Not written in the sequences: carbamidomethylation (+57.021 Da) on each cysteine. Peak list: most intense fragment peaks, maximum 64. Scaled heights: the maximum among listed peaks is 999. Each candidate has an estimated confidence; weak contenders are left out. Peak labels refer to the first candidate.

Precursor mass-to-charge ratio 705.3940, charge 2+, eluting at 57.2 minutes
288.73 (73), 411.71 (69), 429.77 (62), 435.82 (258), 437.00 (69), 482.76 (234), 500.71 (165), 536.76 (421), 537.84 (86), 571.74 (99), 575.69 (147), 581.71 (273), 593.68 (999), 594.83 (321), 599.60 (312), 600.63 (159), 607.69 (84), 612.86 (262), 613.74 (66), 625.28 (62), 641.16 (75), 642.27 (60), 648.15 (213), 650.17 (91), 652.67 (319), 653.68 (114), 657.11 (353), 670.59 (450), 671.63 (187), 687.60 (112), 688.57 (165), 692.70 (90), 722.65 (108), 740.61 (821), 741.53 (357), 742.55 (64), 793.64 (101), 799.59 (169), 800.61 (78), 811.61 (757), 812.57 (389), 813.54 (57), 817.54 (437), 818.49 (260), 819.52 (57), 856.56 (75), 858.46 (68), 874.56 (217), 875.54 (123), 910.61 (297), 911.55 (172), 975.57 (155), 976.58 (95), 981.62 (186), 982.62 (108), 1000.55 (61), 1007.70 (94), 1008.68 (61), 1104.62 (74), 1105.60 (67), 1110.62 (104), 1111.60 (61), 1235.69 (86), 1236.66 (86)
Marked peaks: 536.76 y4; 593.68 y5; 740.61 y6; 811.61 y7; 910.61 y8; 981.62 y9; 1110.62 y10; 599.60 b6; 670.59 b7; 817.54 b8; 874.56 b9; 975.57 b10; 1235.69 b12; 722.65 y6-H2O; 793.64 y7-H2O; 799.59 b8-H2O; 856.56 b9-H2O; 1104.62 b11-H2O; 537.84 y4 13C; 594.83 y5 13C; 600.63 b6 13C; 671.63 b7 13C; 741.53 y6 13C; 800.61 b8-H2O 13C; 812.57 y7 13C; 818.49 b8 13C; 875.54 b9 13C; 911.55 y8 13C; 976.58 b10 13C; 982.62 y9 13C; 1111.60 y10 13C
Match: SVLEAVAFGTFLR (prob. 99%)
Mods: none
Mass error: +1.4 ppm
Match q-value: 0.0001
Protein's organism: Chlamydomonas reinhardtii
Measured neutral mass: 1408.773 Da

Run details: This one is from Chlamydomonas reinhardtii. Sample details: run type: fraction series; material: whole cells; fraction: 50. Enzymatic digestion was performed using trypsin. The method of fragmentation was CID. MS2 resolution: low (0.5 m/z tolerance).